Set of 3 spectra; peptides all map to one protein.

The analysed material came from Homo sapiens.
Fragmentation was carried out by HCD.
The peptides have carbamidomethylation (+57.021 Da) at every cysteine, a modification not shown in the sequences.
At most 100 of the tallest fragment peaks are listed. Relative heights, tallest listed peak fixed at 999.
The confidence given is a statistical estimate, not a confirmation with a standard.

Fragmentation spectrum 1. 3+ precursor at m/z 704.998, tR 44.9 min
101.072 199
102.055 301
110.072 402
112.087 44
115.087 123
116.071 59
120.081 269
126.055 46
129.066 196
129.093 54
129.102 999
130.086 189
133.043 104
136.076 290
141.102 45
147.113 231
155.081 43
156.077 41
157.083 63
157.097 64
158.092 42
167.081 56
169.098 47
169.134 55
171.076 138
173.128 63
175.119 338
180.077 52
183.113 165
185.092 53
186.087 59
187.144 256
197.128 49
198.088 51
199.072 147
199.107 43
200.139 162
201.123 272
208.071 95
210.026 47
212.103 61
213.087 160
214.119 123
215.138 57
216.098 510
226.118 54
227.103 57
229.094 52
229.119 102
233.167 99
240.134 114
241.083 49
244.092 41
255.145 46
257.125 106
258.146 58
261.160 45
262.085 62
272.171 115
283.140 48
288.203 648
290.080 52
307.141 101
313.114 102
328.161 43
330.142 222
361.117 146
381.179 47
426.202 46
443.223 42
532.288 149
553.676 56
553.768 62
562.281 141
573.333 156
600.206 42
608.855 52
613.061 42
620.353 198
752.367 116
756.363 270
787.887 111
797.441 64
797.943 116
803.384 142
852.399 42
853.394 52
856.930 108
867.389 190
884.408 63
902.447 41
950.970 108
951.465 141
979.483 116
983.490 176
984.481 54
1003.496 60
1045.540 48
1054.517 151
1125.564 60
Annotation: 147.113 is y1, 562.281 is y5, 756.363 is y7, 884.408 is y8, 983.490 is y9, 1054.517 is y10, 1125.564 is y11, 216.098 is b2, 330.142 is b3, 443.223 is b4, 129.102 is y1-H2O, 130.086 is y1-NH3, 258.146 is y2-H2O, 867.389 is y8-NH3, 198.088 is b2-H2O, 199.072 is b2-NH3, 313.114 is b3-NH3, 426.202 is b4-NH3, 257.125 is AAN internal, 328.161 is AANA internal, 361.117 is CEA internal, 101.072 is imm Q, 102.055 is imm E, 110.072 is imm H, 133.043 is imm C(cam)
Peptide call: TNNLCEAANAAVQGHASQEK (confidence 0.99)

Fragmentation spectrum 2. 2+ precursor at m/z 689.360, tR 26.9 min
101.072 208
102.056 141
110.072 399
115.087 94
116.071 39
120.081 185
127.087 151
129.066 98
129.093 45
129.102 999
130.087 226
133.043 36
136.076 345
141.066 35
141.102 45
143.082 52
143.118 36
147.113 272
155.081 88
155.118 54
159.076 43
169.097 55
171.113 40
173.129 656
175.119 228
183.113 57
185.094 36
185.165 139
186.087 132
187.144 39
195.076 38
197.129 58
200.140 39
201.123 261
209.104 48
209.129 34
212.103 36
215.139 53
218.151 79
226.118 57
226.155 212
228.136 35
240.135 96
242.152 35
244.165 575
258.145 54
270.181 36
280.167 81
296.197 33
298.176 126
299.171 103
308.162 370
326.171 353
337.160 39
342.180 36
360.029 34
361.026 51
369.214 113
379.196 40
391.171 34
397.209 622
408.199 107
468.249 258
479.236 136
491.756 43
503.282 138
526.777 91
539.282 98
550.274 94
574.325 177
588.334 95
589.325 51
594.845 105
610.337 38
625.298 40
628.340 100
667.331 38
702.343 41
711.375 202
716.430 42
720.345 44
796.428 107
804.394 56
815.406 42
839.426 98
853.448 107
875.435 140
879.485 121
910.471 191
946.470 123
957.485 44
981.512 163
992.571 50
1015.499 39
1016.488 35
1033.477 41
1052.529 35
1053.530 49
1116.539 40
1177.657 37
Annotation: 147.113 is y1, 244.165 is y2, 503.282 is y5, 574.325 is y6, 711.375 is y7, 839.426 is y8, 910.471 is y9, 981.512 is y10, 526.777 is y11++, 326.171 is b3, 397.209 is b4, 468.249 is b5, 539.282 is b6, 667.331 is b7, 804.394 is b8, 875.435 is b9, 946.470 is b10, 129.102 is y1-H2O, 130.087 is y1-NH3, 226.155 is y2-H2O, 195.076 is b2-H2O, 308.162 is b3-H2O, 379.196 is b4-H2O, 1015.499 is b11-H2O, 1016.488 is b11-NH3, 1116.539 is b12-H2O, 185.094 is a2, 298.176 is a3, 369.214 is a4, 115.087 is AA-CO internal, 141.066 is AS-H2O internal, 143.082 is AA internal, 159.076 is AS internal, 187.144 is TI-CO internal, 197.129 is TI-H2O internal, 209.104 is HA internal, 215.139 is TI internal, 337.160 is AQH internal, 408.199 is AAQH internal, 101.072 is imm Q, 110.072 is imm H
Peptide call: [Gln->pyro-Glu]-QTIAAAQHAASTPK (confidence 0.99)

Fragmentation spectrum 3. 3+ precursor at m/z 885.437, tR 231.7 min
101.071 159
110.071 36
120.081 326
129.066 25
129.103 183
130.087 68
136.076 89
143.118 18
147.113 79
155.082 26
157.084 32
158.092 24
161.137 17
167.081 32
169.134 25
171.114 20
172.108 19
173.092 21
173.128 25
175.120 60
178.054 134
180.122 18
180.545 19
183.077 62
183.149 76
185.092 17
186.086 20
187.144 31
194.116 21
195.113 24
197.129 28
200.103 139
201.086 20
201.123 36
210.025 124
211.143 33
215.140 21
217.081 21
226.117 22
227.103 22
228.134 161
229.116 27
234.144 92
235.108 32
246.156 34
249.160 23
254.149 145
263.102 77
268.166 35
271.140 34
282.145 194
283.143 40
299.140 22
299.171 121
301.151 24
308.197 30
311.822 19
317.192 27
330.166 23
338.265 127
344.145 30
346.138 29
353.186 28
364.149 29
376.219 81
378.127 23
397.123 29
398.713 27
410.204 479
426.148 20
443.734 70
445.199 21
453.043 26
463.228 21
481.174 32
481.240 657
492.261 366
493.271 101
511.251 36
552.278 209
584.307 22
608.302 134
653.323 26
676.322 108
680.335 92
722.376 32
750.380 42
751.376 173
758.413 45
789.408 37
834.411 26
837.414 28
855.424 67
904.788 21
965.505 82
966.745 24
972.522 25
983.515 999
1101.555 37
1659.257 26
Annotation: 147.113 is y1, 234.144 is y2, 376.219 is y4, 676.322 is y7, 789.408 is y8, 443.734 is y9++, 983.515 is y10, 492.261 is y10++, 183.077 is b2, 282.145 is b3, 410.204 is b4, 481.240 is b5, 552.278 is b6, 680.335 is b7, 751.376 is b8, 965.505 is b10, 129.103 is y1-H2O, 130.087 is y1-NH3, 301.151 is y6-H2O++, 463.228 is b5-H2O, 834.411 is b9-H2O, 155.082 is a2, 254.149 is a3, 143.118 is AV-CO internal, 158.092 is GQ-CO internal, 171.114 is AV internal, 172.108 is QA-CO internal, 173.092 is AT internal, 183.149 is LP-CO internal, 186.086 is GQ internal, 187.144 is TL-CO internal, 195.113 is PP internal, 197.129 is TL-H2O internal, 200.103 is QA internal, 201.123 is LD-CO internal, 211.143 is LP internal, 215.140 is TL internal, 217.081 is DT internal, 228.134 is VQ internal, 229.116 is LD internal, 235.108 is DF-CO internal, 263.102 is DF internal, 268.166 is PLG internal, 271.140 is QAA internal, 299.171 is AVQ internal, 308.197 is LPP internal, 330.166 is TLD internal, 344.145 is LDD internal, 346.138 is FDT-H2O internal, 364.149 is FDT internal, 378.127 is DDF internal, 511.251 is PLGQD internal, 608.302 is PPLGQD internal, 101.071 is imm Q, 120.081 is imm F
Peptide call: [Gln->pyro-Glu]-QAVQAAQATLDDFDTLPPLGQDAASK (confidence 0.99)

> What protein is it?
Talin-1 (TLN1, Q9Y490).